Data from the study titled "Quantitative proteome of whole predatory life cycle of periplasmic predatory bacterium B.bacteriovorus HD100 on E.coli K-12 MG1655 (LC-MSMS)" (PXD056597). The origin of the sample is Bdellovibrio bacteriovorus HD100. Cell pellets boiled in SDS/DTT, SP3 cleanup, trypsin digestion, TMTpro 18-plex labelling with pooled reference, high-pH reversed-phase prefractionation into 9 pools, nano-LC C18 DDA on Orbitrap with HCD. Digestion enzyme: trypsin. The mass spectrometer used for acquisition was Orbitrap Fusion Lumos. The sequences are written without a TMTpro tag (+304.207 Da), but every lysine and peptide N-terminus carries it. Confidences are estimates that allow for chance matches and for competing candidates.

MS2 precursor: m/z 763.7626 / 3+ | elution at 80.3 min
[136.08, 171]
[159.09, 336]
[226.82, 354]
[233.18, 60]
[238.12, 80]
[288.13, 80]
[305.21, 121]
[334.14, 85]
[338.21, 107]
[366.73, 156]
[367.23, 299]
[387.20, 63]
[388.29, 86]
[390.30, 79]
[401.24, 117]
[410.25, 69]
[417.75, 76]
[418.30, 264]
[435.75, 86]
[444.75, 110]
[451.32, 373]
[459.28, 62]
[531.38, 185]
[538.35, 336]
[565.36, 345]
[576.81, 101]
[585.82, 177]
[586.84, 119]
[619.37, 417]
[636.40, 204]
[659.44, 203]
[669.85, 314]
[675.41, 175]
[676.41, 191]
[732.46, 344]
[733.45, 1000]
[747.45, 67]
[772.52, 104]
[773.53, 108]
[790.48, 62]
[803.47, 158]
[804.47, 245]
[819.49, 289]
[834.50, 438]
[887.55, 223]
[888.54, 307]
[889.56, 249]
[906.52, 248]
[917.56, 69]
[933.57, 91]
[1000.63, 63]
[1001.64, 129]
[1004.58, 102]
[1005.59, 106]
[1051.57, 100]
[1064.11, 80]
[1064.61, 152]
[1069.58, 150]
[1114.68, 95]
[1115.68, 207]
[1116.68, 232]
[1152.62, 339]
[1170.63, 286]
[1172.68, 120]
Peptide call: SLNISSYTWVTPANK (0.99)
Modified residues: only the fixed ones | Error: -0.1 ppm | Matched intensity: 47% | Bonds covered: 12 of 14 | Observed mass: 2288.266 Da | Order not fixed by the main ion series: S1-N3
Ions assigned: 451.32 y1, 565.36 y2, 636.40 y3, 733.45 y4, 367.23 y4++, 834.50 y5, 417.75 y5++, 933.57 y6, 619.37 b3, 732.46 b4, 819.49 b5, 906.52 b6, 1069.58 b7, 1170.63 b8, 1051.57 b7-H2O, 1152.62 b8-H2O, 288.13 TW internal, 387.20 TWV internal, 136.08 immonium Y, 159.09 immonium W, 305.21 tag ion
Probable co-eluting peptide: IIQIDINPASIGAHSK (3+, m/z 762.45): 531.38 b2, 538.35 y2, 659.44 b3, 675.41 y3, 772.52 b4, 803.47 y5, 887.55 b5, 1000.63 b6, 1114.68 b7